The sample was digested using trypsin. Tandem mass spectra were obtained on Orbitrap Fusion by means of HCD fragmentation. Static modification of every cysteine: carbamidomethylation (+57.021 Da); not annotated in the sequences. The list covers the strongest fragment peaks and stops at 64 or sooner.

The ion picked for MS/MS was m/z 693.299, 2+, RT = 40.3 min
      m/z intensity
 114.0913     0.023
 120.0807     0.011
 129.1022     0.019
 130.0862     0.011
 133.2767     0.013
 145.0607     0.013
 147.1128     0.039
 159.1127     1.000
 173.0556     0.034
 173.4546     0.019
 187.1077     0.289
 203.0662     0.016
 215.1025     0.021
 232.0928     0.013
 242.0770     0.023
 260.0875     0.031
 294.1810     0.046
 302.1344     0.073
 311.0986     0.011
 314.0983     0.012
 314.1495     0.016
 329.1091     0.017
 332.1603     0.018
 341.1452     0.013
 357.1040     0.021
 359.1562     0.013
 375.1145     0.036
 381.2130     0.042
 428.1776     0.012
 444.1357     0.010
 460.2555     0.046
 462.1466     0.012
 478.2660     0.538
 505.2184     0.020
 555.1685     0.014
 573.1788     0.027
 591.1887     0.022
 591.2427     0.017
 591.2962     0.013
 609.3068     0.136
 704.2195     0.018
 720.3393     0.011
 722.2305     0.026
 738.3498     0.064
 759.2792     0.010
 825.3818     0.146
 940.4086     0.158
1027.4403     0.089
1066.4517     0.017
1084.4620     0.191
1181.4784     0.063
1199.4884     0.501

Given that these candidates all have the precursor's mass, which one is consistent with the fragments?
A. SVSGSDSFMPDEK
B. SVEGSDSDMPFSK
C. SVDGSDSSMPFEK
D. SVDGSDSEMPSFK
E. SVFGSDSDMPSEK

D fits best. Matched b and y ions per candidate: 3 for A, 6 for B, 10 for C, 14 for D and 3 for E.

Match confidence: very strong
Ion assignments: 159.1127 is a2+, 478.2660 is y4+, 1199.4884 is y11+, 187.1077 is b2+, 1084.4620 is y10+, 940.4086 is y8+, 825.3818 is y7+, 609.3068 is y5+, 1027.4403 is y9+, 302.1344 is b3+, 738.3498 is y6+, 1181.4784 is y11-H2O+, 294.1810 is y2+, 460.2555 is y4-H2O+, 381.2130 is y3+, 147.1128 is y1+, 375.1145 is internal DGSD, 173.0556 is internal DG, 260.0875 is internal DGS, 242.0770 is internal DGS-H2O, 215.1025 is internal VD, 505.2184 is y9-H2O++, 129.1022 is y1-H2O+, 332.1603 is internal PSF, 591.2427 is y11-H2O++, 1066.4517 is y10-H2O+, 314.1495 is internal PSF-H2O, 203.0662 is internal SD, 341.1452 is b4-H2O+, 145.0607 is internal GS, 591.2962 is y5-H2O+, 359.1562 is b4+, 428.1776 is b5-H2O+, 120.0807 is Imm-F, 720.3393 is y6-H2O+, 130.0862 is y1-NH3+, 759.2792 is b8-H2O+